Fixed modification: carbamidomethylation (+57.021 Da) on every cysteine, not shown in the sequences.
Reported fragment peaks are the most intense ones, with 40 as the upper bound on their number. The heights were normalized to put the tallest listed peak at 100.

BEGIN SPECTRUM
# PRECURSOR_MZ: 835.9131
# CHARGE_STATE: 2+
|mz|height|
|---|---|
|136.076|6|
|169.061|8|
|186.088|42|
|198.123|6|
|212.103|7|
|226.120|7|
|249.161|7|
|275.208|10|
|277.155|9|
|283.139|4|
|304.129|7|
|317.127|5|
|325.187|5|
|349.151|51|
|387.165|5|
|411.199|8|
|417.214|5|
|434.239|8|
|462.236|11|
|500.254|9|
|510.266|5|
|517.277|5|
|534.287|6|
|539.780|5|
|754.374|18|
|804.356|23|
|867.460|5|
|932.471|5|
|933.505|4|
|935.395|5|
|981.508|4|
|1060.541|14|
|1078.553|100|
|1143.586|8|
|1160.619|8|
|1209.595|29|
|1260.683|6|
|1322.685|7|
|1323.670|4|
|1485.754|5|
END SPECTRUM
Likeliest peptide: GQYLMPNIGYGSN(deam)KK [very likely]
Theoretical neutral mass: 1669.8134 Da; Error: -1.0 ppm; Explained intensity: 73%; Precursor neutral mass: 1669.812 Da; Residues whose order the peaks leave open: G1-Q2, G9-Y10, G11-N13
Interpreted peaks: 136.076 Imm-Y, 169.061 b2-17, 186.088 b2, 212.103 int PN, 249.161 int YL-28, 275.208 y2, 277.155 int YL, 325.187 int PNI, 349.151 b3, 434.239 y8(2+), 462.236 b4, 534.287 y5, 539.780 y10(2+), 754.374 y7, 867.460 y8, 981.508 y9, 1060.541 y10-18, 1078.553 y10, 1209.595 y11, 1322.685 y12, 1485.754 y13

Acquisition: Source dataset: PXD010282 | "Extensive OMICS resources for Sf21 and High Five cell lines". The study's record names Spodoptera frugiperda and Trichoplusia ni. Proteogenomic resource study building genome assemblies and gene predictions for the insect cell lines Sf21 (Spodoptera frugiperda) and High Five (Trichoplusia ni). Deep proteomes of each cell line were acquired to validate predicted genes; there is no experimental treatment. Recorded for this sample: strain: High Five; material: cells; extract: tryptic peptides, high pH reversed-phase prefractionated; method: MaxQuant Andromeda peak list, HCD FTMS. Digestion: trypsin. Fragments with a clear isotope pattern were recalculated as singly charged ions.